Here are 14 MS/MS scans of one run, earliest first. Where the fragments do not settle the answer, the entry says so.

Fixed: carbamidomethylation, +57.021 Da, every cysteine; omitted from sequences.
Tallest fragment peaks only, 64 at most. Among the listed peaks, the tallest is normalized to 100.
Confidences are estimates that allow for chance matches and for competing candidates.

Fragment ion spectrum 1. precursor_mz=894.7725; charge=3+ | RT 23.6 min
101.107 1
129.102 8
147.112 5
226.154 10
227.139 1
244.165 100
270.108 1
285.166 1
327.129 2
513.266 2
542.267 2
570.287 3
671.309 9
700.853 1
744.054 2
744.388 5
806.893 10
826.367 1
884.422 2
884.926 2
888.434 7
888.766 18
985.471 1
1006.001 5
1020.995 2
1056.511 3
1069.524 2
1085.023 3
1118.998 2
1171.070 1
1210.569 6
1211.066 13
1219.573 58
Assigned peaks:
m/z 147.112: y1 +K
m/z 244.165: y2 +P
m/z 513.266: y5 +PGD
m/z 570.287: y6 +G
m/z 1069.524: y12
m/z 1006.001: y21++
m/z 285.166: b2 +QR
m/z 542.267: b4 +QE
m/z 671.309: b5 +E
m/z 700.853: b12++
m/z 806.893: b14++ +PD
m/z 985.471: b18++
m/z 1020.995: b19++ +A
m/z 1056.511: b20++ +A
m/z 1085.023: b21++ +G
m/z 1219.573: b24++ +PGD
m/z 129.102: y1-H2O
m/z 226.154: y2-H2O
m/z 227.139: y2-NH3
m/z 1210.569: b24-H2O++
m/z 1211.066: b24-NH3++
m/z 888.434: parent-H2O+++
m/z 888.766: parent-NH3+++
m/z 270.108: internal PGD
m/z 327.129: internal GPGD
m/z 101.107: Imm-K
Proposed peptide: QRQEEPPPGPQRPDQSAAAAGPGDPK picked at isotope +1
Estimated confidence: 0.90
Competing matches: none close
Chemical formula: C112H177N37O40
From protein: Telomerase RNA component interacting RNase (TRIR, Q9BQ61)

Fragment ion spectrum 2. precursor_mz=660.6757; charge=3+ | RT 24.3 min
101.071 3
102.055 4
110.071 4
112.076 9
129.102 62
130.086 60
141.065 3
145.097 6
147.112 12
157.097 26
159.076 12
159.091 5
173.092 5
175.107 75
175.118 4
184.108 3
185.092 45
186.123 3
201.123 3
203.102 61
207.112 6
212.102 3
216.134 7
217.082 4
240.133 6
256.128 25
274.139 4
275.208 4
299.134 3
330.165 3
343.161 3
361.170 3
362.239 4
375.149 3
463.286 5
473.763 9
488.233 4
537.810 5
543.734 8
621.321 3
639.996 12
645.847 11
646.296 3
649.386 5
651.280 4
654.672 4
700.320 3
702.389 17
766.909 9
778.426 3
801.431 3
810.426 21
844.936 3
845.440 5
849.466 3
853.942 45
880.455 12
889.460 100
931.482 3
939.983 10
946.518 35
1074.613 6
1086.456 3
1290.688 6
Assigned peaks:
m/z 147.112: y1 +K
m/z 275.208: y2 +K
m/z 362.239: y3 +S
m/z 463.286: y4 +T
m/z 649.386: y6 +SV
m/z 778.426: y7 +E
m/z 849.466: y8 +A
m/z 946.518: y9 +P
m/z 473.763: y9++
m/z 1074.613: y10 +K
m/z 537.810: y10++
m/z 1290.688: y12 +SE
m/z 645.847: y12++
m/z 702.389: y13++ +L
m/z 766.909: y14++ +E
m/z 810.426: y15++ +S
m/z 853.942: y16++ +S
m/z 889.460: y17++ +A
m/z 939.983: y18++ +T
m/z 203.102: b2 +TT
m/z 274.139: b3 +A
m/z 361.170: b4 +S
m/z 129.102: y1-H2O
m/z 130.086: y1-NH3
m/z 844.936: y16-H2O++
m/z 880.455: y17-H2O++
m/z 185.092: b2-H2O
m/z 256.128: b3-H2O
m/z 343.161: b4-H2O
m/z 175.107: a2
m/z 654.672: parent-H2O+++
m/z 141.065: internal AS-H2O
m/z 145.097: internal TA-CO
m/z 159.076: internal AS
m/z 173.092: internal TA
m/z 201.123: internal LS
m/z 216.134: internal SK
m/z 217.082: internal SE
m/z 330.165: internal SEL
m/z 375.149: internal ASSE
m/z 102.055: Imm-E
m/z 845.440: y16-H2O++ 13C
Proposed peptide: TTASSELSEKPAESVTSKK
Estimated confidence: 0.99
Competing matches: none close
Chemical formula: C82H142N22O34
From protein: Centromere protein U (CENPU, Q71F23)

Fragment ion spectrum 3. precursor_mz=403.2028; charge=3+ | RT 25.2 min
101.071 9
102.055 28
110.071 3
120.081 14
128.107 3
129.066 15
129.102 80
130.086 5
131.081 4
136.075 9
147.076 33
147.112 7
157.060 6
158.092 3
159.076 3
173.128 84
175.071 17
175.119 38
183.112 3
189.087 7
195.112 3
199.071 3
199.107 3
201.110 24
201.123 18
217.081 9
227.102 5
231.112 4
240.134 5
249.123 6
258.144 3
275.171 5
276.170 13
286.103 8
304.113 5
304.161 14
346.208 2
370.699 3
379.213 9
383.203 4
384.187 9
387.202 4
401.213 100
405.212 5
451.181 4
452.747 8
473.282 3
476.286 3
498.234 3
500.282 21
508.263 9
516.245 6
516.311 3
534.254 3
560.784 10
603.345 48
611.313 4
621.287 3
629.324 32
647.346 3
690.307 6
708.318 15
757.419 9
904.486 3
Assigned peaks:
m/z 175.119: y1 +R
m/z 304.161: y2 +E
m/z 401.213: y3 +P
m/z 201.110: y3++
m/z 500.282: y4 +V
m/z 629.324: y5 +E
m/z 757.419: y6 +K
m/z 379.213: y6++
m/z 904.486: y7 +F
m/z 452.747: y7++
m/z 560.784: y9++ +SE
m/z 175.071: b2 +SS
m/z 304.113: b3 +E
m/z 451.181: b4 +F
m/z 708.318: b6 +KE
m/z 158.092: y1-NH3
m/z 383.203: y3-H2O
m/z 384.187: y3-NH3
m/z 611.313: y5-H2O
m/z 370.699: y6-NH3++
m/z 508.263: y8-H2O++
m/z 157.060: b2-H2O
m/z 286.103: b3-H2O
m/z 690.307: b6-H2O
m/z 147.076: a2
m/z 189.087: internal SE-CO
m/z 199.071: internal SE-H2O
m/z 199.107: internal PE-CO
m/z 217.081: internal SE
m/z 227.102: internal PE
m/z 240.134: internal KE-H2O
m/z 258.144: internal KE
m/z 276.170: internal FK
m/z 387.202: internal EFK-H2O
m/z 405.212: internal EFK
m/z 534.254: internal EFKE
m/z 102.055: Imm-E
m/z 120.081: Imm-F
Proposed peptide: SSEFKEVPER
Estimated confidence: 0.99
Competing matches: none close
Chemical formula: C52H82N14O19
From protein: Interferon regulatory factor 9 (IRF9, Q00978)

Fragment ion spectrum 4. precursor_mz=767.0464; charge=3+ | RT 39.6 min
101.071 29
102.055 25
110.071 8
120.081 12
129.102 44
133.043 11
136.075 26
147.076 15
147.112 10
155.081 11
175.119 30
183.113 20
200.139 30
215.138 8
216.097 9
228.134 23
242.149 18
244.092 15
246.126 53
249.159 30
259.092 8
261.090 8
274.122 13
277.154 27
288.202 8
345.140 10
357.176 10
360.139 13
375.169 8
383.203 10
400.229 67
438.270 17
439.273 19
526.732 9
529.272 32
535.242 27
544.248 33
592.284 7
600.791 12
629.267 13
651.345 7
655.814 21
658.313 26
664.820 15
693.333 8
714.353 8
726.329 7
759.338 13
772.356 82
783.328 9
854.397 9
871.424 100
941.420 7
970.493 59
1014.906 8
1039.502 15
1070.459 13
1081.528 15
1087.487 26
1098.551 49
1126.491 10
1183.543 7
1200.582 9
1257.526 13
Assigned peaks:
m/z 175.119: y1 +R
m/z 400.229: y3 +PQ
m/z 529.272: y4 +E
m/z 658.313: y5 +E
m/z 772.356: y6 +N
m/z 871.424: y7 +V
m/z 970.493: y8 +V
m/z 1098.551: y9 +Q
m/z 228.134: b2 +QV
m/z 357.176: b3 +E
m/z 1087.487: b9
m/z 544.248: b9++
m/z 1200.582: b10 +I
m/z 600.791: b10++
m/z 664.820: b11++ +Q
m/z 714.353: b12++ +V
m/z 383.203: y3-NH3
m/z 854.397: y7-NH3
m/z 1081.528: y9-NH3
m/z 726.329: b6-NH3
m/z 941.420: b8-NH3
m/z 1070.459: b9-NH3
m/z 535.242: b9-H2O++
m/z 1183.543: b10-NH3
m/z 655.814: b11-H2O++
m/z 101.071: a1
m/z 200.139: a2
m/z 216.097: internal TN
m/z 242.149: internal IQ
m/z 244.092: internal NE
m/z 259.092: internal EE
m/z 345.140: internal ETN
m/z 360.139: internal EET
m/z 102.055: Imm-E
Proposed peptide: QVEKEETNEIQVVNEEPQR picked at isotope +1
Estimated confidence: 0.90
Competing matches: none close
Chemical formula: C95H156N28O38
From protein: Golgi membrane protein 1 (GOLM1, Q8NBJ4)

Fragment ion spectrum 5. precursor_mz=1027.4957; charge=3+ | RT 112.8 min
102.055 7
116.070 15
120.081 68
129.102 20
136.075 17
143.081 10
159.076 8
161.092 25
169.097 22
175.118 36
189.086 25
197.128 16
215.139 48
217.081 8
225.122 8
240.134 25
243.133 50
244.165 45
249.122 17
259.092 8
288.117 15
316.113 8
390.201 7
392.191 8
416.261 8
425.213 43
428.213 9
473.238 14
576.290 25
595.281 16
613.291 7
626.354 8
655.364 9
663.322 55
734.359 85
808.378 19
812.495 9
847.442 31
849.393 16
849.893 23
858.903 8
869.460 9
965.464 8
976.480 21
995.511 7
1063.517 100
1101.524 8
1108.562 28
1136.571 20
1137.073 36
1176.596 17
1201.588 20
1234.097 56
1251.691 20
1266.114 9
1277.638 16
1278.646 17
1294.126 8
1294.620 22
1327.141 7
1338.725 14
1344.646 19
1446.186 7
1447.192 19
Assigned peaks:
m/z 175.118: y1 +R
m/z 416.261: y3 +LQ
m/z 576.290: y4 +C
m/z 663.322: y5 +S
m/z 734.359: y6 +A
m/z 847.442: y7 +L
m/z 976.480: y8 +E
m/z 1063.517: y9 +S
m/z 1176.596: y10 +I
m/z 1277.638: y11 +T
m/z 1234.097: y22++
m/z 1446.186: y27++
m/z 189.086: b2 +ST
m/z 428.213: b5 +PAA
m/z 613.291: b7 +GQ
m/z 595.281: b7-H2O
m/z 161.092: a2
m/z 240.134: internal PAA
m/z 425.213: internal PAAGQ
m/z 102.055: Imm-E
m/z 1278.646: y11 13C
Proposed peptide: STPAAGQPPHLTSAQDQDTISELASCLQR picked at isotope +1
Estimated confidence: 0.90
Competing matches: none close
Chemical formula: C127H207N39O48S
From protein: DNA replication factor Cdt1 (CDT1, Q9H211)

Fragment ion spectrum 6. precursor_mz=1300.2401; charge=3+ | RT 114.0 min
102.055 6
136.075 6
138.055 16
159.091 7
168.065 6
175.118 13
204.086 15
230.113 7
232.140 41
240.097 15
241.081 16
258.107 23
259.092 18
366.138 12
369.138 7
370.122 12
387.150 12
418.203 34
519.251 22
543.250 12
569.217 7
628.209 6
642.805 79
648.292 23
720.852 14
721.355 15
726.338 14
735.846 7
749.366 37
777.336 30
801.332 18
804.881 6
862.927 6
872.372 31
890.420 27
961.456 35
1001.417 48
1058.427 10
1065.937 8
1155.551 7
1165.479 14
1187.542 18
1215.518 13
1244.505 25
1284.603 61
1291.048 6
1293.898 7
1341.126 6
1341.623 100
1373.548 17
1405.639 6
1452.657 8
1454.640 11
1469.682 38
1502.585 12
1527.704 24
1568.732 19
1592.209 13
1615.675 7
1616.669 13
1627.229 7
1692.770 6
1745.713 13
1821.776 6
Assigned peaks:
m/z 175.118: y1 +R
m/z 232.140: y2 +G
m/z 418.203: y4 +GE
m/z 519.251: y5 +T
m/z 648.292: y6 +E
m/z 777.336: y7 +E
m/z 890.420: y8 +L
m/z 961.456: y9 +A
m/z 1187.542: y11 +PE
m/z 1284.603: y12 +P
m/z 642.805: y12++
m/z 1341.623: y13 +G
m/z 1469.682: y14 +Q
m/z 1568.732: y15 +V
m/z 543.250: b4
m/z 801.332: b6 +EE
m/z 872.372: b7 +A
m/z 1001.417: b8 +E
m/z 1058.427: b9 +G
m/z 1244.505: b10 +W
m/z 1373.548: b11 +E
m/z 1502.585: b12 +E
m/z 1615.675: b13 +L
m/z 1065.937: b17++
m/z 1215.518: b20++ +AEV
m/z 1452.657: y14-NH3
m/z 726.338: y14-H2O++
m/z 230.113: internal QE-CO
m/z 240.097: internal QE-H2O
m/z 241.081: internal EE-H2O
m/z 258.107: internal QE
m/z 259.092: internal EE
m/z 369.138: internal QEE-H2O
m/z 387.150: internal QEE
m/z 102.055: Imm-E
m/z 159.091: Imm-W
m/z 1616.669: b13 13C
Proposed peptide: RQEEEEAEGWEELEQ(+0.98)QEAEVQGPPEALEETGEGR
Estimated confidence: 0.40
Competing matches: RQEEEEAEGWEELEQQ(+0.98)EAEVQGPPEALEETGEGR, 0.40; RQEEEEAEGWEELEQQEAEVQGPPEALEETGEGR picked at isotope +1, 0.15
From protein: Capping protein-inhibiting regulator of actin dynamics (CRACD, Q6ZU35)

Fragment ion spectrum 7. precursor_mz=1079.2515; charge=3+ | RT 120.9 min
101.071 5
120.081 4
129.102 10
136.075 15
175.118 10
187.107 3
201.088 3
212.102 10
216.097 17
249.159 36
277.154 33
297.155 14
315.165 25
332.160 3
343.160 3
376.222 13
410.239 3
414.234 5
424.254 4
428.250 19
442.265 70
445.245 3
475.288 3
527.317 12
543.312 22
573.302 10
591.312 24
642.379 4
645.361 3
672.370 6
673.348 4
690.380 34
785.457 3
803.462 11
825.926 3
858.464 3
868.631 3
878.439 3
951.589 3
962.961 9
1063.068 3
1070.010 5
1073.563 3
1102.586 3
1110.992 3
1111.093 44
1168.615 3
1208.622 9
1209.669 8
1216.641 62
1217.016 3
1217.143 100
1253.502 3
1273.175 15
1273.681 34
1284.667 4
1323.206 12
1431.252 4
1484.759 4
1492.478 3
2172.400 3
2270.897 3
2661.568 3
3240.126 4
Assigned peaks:
m/z 442.265: y4
m/z 543.312: y5 +T
m/z 642.379: y6 +V
m/z 951.589: y9 +PVI
m/z 1209.669: y11 +EE
m/z 1111.093: y20++
m/z 1216.641: y22++ +PN
m/z 1273.175: y23++ +L
m/z 277.154: b2 +YI
m/z 376.222: b3 +V
m/z 591.312: b5 +SQ
m/z 690.380: b6 +V
m/z 803.462: b7 +L
m/z 129.102: y1-H2O
m/z 424.254: y4-H2O
m/z 1102.586: y20-NH3++
m/z 445.245: b4-H2O
m/z 573.302: b5-H2O
m/z 672.370: b6-H2O
m/z 673.348: b6-NH3
m/z 785.457: b7-H2O
m/z 249.159: a2
m/z 187.107: internal VS
m/z 212.102: internal PN
m/z 216.097: internal SQ
m/z 297.155: internal PQA
m/z 315.165: internal VSQ
m/z 414.234: internal VSQV
m/z 428.250: internal IVSQ
m/z 101.071: Imm-Q
m/z 136.075: Imm-Y
m/z 1217.143: y22++ 13C
m/z 1273.681: y23++ 13C
Proposed peptide: YIVSQVLPNPPQAVNNYKEEPVIVTPPTK picked at isotope +1
Estimated confidence: 0.50
Competing matches: YIVSQVLPN(+0.98)PPQAVNNYKEEPVIVTPPTK, 0.35
A deamidated peptide is hard to tell from a heavier isotope of the unmodified one.
From protein: Spindle and kinetochore-associated protein 3 (SKA3, Q8IX90)

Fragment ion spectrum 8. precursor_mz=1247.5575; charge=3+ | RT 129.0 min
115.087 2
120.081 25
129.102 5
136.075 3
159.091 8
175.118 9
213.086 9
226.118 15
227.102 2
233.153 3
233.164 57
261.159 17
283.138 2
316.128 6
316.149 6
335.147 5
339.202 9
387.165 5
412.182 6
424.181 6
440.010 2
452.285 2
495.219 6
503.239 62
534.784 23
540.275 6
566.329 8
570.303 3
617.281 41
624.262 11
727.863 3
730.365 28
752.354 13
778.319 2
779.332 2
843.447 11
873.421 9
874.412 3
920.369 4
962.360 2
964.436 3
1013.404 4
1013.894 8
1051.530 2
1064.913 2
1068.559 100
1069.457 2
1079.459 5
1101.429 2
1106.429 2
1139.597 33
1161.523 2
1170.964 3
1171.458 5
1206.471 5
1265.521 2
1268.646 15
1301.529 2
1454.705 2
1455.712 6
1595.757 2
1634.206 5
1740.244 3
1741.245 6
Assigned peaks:
m/z 175.118: y1 +R
m/z 335.147: y2 +C
m/z 503.239: y4 +PA
m/z 617.281: y5 +N
m/z 730.365: y6 +L
m/z 843.447: y7 +I
m/z 1068.559: y9 +PQ
m/z 534.784: y9++
m/z 1139.597: y10 +A
m/z 1268.646: y11 +E
m/z 1454.705: y12 +W
m/z 727.863: y12++
m/z 1634.206: y28++
m/z 1740.244: y30++ +PD
m/z 261.159: b2 +FI
m/z 1051.530: y9-NH3
m/z 233.164: a2
m/z 213.086: internal PD
m/z 226.118: internal PQ
m/z 283.138: internal PNA
m/z 316.128: internal EW
m/z 339.202: internal PQI
m/z 387.165: internal WEA
m/z 412.182: internal PNAE
m/z 424.181: internal PDPN
m/z 452.285: internal PQIL
m/z 495.219: internal PDPNA
m/z 540.275: internal PNAEK
m/z 566.329: internal PQILN
m/z 624.262: internal PDPNAE
m/z 120.081: Imm-F
m/z 159.091: Imm-W
m/z 1455.712: y12 13C
Proposed peptide: FIPDPNAEKPDDWNEDTDGEWEAPQILNPACR picked at isotope +1
Estimated confidence: 0.85
Competing matches: none close
Chemical formula: C163H235N43O57S
From protein: Calmegin (CLGN, O14967)

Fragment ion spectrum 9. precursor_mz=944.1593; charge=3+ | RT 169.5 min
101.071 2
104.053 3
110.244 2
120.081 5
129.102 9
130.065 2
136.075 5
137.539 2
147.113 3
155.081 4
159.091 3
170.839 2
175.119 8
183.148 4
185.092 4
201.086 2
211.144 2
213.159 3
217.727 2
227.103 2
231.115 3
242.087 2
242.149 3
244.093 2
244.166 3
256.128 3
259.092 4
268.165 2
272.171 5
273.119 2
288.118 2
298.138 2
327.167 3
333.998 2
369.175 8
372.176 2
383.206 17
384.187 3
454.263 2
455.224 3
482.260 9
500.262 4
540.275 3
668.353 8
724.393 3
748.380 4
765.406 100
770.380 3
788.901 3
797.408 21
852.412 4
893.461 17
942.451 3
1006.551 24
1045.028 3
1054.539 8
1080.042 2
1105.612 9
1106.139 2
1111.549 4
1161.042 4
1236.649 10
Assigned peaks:
m/z 175.119: y1 +R
m/z 272.171: y2 +P
m/z 500.262: y4 +PM
m/z 668.353: y6 +PA
m/z 765.406: y7 +P
m/z 383.206: y7++
m/z 893.461: y8 +Q
m/z 1006.551: y9 +L
m/z 1105.612: y10 +V
m/z 1236.649: y11 +M
m/z 155.081: b2 +GP
m/z 369.175: b4 +VD
m/z 482.260: b5 +L
m/z 1054.539: b11
m/z 1111.549: b12 +G
m/z 748.380: y7-NH3
m/z 852.412: b9-H2O
m/z 454.263: a5
m/z 183.148: internal PL-CO
m/z 201.086: internal EA
m/z 211.144: internal PL
m/z 213.159: internal VL
m/z 231.115: internal MV
m/z 242.149: internal LQ
m/z 268.165: internal LGP
m/z 273.119: internal SNA
m/z 101.071: Imm-Q
m/z 104.053: Imm-M
Proposed peptide: GPVDLSATEALGPLSNAMVLQPPAPMPR picked at isotope +1
Estimated confidence: 0.90
Competing matches: none close
Chemical formula: C124H205N33O38S2
From protein: Arf-GAP with SH3 domain, ANK repeat and PH domain-containing protein 2 (ASAP2, O43150)

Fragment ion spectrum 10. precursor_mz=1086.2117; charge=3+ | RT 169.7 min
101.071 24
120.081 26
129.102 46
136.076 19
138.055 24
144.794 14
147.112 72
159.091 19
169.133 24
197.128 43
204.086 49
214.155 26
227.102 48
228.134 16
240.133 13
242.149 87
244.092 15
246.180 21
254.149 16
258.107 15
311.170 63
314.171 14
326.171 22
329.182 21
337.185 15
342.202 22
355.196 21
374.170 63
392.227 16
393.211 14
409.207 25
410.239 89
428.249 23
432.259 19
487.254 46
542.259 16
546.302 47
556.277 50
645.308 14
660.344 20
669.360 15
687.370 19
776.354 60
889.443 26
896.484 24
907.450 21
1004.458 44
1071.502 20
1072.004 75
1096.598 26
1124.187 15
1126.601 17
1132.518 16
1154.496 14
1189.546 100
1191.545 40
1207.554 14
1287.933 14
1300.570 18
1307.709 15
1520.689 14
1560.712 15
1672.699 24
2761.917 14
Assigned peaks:
m/z 147.112: y1 +K
m/z 246.180: y2 +V
m/z 432.259: y3 +W
m/z 546.302: y4 +N
m/z 776.354: y6 +DD
m/z 889.443: y7 +I
m/z 1004.458: y8 +D
m/z 1132.518: y9 +Q
m/z 1189.546: y10 +G
m/z 1071.502: y19++
m/z 242.149: b2 +QL
m/z 329.182: b3 +S
m/z 428.249: b4 +V
m/z 129.102: y1-H2O
m/z 1300.570: y11-NH3
m/z 311.170: b3-H2O
m/z 410.239: b4-H2O
m/z 896.484: b8-H2O
m/z 1096.598: b10-H2O
m/z 101.071: a1
m/z 214.155: a2
m/z 169.133: internal VP-CO
m/z 197.128: internal VP
m/z 227.102: internal PE
m/z 244.092: internal EN
m/z 254.149: internal PVG
m/z 326.171: internal VPE
m/z 355.196: internal PVGT
m/z 374.170: internal PEF
m/z 487.254: internal PEFI
m/z 687.370: internal PEFISL
m/z 120.081: Imm-F
m/z 159.091: Imm-W
m/z 1072.004: y19++ 13C
Proposed peptide: QLSVPEFISLPVGTVENQQGQDIDDNWVK picked at isotope +1
Estimated confidence: 0.85
Competing matches: none close
Chemical formula: C144H223N37O49
From protein: 45 kDa calcium-binding protein (SDF4, Q9BRK5)

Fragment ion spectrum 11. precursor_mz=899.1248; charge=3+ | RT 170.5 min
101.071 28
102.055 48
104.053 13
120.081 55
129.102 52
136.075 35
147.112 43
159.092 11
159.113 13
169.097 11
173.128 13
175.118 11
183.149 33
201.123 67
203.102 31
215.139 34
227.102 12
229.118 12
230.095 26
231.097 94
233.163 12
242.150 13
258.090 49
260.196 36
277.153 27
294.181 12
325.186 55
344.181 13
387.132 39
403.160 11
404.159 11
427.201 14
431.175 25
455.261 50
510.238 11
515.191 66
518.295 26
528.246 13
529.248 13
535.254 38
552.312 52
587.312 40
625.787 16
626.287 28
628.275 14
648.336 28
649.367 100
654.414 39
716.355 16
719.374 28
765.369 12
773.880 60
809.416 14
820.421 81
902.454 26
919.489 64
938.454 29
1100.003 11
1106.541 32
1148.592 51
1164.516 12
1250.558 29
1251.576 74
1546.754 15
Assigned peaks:
m/z 147.112: y1 +K
m/z 260.196: y2 +I
m/z 535.254: y4 +CD
m/z 648.336: y5 +L
m/z 719.374: y6 +A
m/z 820.421: y7 +T
m/z 919.489: y8 +V
m/z 1546.754: y13
m/z 773.880: y13++
m/z 277.153: b2 +YL
m/z 518.295: b4 +LQ
m/z 809.416: b6 +YQ
m/z 938.454: b7 +E
m/z 1148.592: b9 +PI
m/z 129.102: y1-H2O
m/z 902.454: y8-NH3
m/z 716.355: y12-H2O++
m/z 765.369: y13-NH3++
m/z 387.132: internal PCE
m/z 515.191: internal PCEQ
m/z 628.275: internal PCEQL
m/z 101.071: Imm-Q
m/z 102.055: Imm-E
m/z 136.075: Imm-Y
Proposed peptide: YLLQYQEPIPCEQLVTALCDIK picked at isotope +1
Estimated confidence: 0.90
Competing matches: none close
Chemical formula: C121H192N28O37S2
From protein: Proteasome subunit alpha type-4 (PSMA4, P25789)

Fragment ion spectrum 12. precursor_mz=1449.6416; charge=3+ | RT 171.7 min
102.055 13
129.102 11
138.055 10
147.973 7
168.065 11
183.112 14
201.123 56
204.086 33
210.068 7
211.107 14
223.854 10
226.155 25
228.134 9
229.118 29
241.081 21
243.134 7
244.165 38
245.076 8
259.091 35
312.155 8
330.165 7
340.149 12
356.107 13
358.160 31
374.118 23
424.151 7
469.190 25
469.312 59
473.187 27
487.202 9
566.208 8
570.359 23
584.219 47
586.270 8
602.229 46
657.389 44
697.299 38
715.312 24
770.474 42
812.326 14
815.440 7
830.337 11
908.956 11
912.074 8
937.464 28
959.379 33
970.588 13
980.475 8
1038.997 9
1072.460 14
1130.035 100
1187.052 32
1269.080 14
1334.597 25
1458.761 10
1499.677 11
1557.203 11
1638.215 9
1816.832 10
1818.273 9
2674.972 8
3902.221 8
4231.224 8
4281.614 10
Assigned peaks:
m/z 244.165: y2 +PK
m/z 469.312: y4 +PK
m/z 570.359: y5 +T
m/z 657.389: y6 +S
m/z 770.474: y7 +L
m/z 970.588: y9 +SI
m/z 1458.761: y13
m/z 980.475: y18++
m/z 1130.035: y21++ +PSD
m/z 1269.080: y23++ +YN(+0.98)
m/z 1334.597: y24++ +M
m/z 1638.215: y29++
m/z 229.118: b2 +EV
m/z 358.160: b3 +E
m/z 487.202: b4 +E
m/z 602.229: b5 +D
m/z 715.312: b6 +L
m/z 830.337: b7 +D
m/z 959.379: b8 +E
m/z 1072.460: b9 +L
m/z 129.102: y1-H2O
m/z 226.155: y2-H2O
m/z 211.107: b2-H2O
m/z 340.149: b3-H2O
m/z 469.190: b4-H2O
m/z 584.219: b5-H2O
m/z 697.299: b6-H2O
m/z 812.326: b7-H2O
m/z 102.055: a1
m/z 201.123: a2
m/z 330.165: a3
m/z 241.081: internal EE-H2O
m/z 243.134: internal EL
m/z 245.076: internal ED
m/z 259.091: internal EE
m/z 356.107: internal EED-H2O
m/z 374.118: internal EED
m/z 424.151: internal EMY
m/z 473.187: internal VEED
Proposed peptide: EVEEDLDELYDSLEMYN(+0.98)PSDSGPEMEETESILSTPKPK
Estimated confidence: 0.99
Competing matches: none close
Chemical formula: C185H284N40O76S2
From protein: Phosphofurin acidic cluster sorting protein 1 (PACS1, Q6VY07)

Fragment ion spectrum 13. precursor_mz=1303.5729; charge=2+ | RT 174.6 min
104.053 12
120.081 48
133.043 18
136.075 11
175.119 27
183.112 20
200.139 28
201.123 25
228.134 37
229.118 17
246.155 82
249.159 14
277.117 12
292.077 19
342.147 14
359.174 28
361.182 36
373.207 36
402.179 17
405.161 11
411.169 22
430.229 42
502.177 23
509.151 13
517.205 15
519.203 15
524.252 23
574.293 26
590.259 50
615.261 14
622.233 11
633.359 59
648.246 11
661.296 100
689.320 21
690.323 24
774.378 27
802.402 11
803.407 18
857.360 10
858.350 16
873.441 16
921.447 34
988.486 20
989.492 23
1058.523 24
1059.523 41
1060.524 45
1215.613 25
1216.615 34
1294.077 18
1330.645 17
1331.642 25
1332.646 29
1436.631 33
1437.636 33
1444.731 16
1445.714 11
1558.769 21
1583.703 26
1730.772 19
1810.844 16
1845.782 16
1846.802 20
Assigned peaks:
m/z 373.207: y3 +PEK
m/z 430.229: y4 +G
m/z 590.259: y5 +C
m/z 661.296: y6 +A
m/z 774.378: y7 +I
m/z 921.447: y8 +F
m/z 1436.631: y13
m/z 1583.703: y14 +F
m/z 1730.772: y15 +F
m/z 1845.782: y16 +D
m/z 228.134: b2 +QV
m/z 359.174: b3 +M
m/z 519.203: b4 +C
m/z 342.147: b3-NH3
m/z 502.177: b4-NH3
m/z 615.261: b5-NH3
m/z 857.360: b7-H2O
m/z 858.350: b7-NH3
m/z 200.139: a2
m/z 1294.077: parent-H2O++
m/z 201.123: internal DI-CO
m/z 229.118: internal DI
m/z 292.077: internal MC
m/z 402.179: internal CLQ
m/z 405.161: internal MCL
m/z 517.205: internal CLQD
m/z 104.053: Imm-M
m/z 120.081: Imm-F
m/z 133.043: Imm-C(cam)
m/z 1437.636: y13 13C
Proposed peptide: QVMCLQDFFGDDDIFIACGPEK picked at isotope +1
Estimated confidence: 0.90
Competing matches: none close
Chemical formula: C114H169N27O37S3
From protein: Serine/threonine-protein kinase DCLK1 (DCLK1, O15075)

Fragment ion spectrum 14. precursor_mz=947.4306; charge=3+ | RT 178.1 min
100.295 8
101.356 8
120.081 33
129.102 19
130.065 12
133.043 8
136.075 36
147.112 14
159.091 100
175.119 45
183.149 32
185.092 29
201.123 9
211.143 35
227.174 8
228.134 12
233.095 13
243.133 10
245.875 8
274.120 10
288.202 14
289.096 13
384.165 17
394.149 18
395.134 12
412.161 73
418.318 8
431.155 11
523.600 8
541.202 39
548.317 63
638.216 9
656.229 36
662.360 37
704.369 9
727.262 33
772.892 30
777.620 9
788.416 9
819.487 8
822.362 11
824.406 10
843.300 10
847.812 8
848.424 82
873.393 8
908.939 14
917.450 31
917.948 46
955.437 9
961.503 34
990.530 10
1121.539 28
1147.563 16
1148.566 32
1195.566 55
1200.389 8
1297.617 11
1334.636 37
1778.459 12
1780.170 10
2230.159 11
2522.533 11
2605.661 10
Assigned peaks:
m/z 175.119: y1 +R
m/z 288.202: y2 +I
m/z 548.317: y4 +PY
m/z 662.360: y5 +N
m/z 848.424: y7 +GE
m/z 961.503: y8 +L
m/z 1121.539: y9 +C
m/z 917.450: y15++
m/z 908.939: y15-NH3++
m/z 412.161: b3-NH3
m/z 541.202: b4-NH3
m/z 656.229: b5-NH3
m/z 727.262: b6-NH3
m/z 183.149: internal PI-CO
m/z 211.143: internal PI
m/z 227.174: internal IL
m/z 274.120: internal LC
m/z 289.096: internal CQ
m/z 431.155: internal WED
m/z 120.081: Imm-F
m/z 133.043: Imm-C(cam)
m/z 136.075: Imm-Y
m/z 159.091: Imm-W
m/z 917.948: y15++ 13C
Proposed peptide: QNWEDADFPILCQTCLGENPYIR picked at isotope +1
Estimated confidence: 0.65
Competing matches: Q(+0.98)NWEDADFPILCQTCLGENPYIR, 0.20
From protein: Pre-mRNA-splicing factor RBM22 (RBM22, Q9NW64)

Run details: Species sampled: Homo sapiens. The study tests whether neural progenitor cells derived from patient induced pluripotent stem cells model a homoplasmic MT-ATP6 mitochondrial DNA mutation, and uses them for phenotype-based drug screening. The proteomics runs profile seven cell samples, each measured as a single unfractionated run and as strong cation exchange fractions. Experimental condition: method: strong cation exchange fractionation; extract: strong cation exchange peptide fraction; fraction: SCX fraction 4. Proteins were digested with trypsin. Method used for fragmentation: HCD.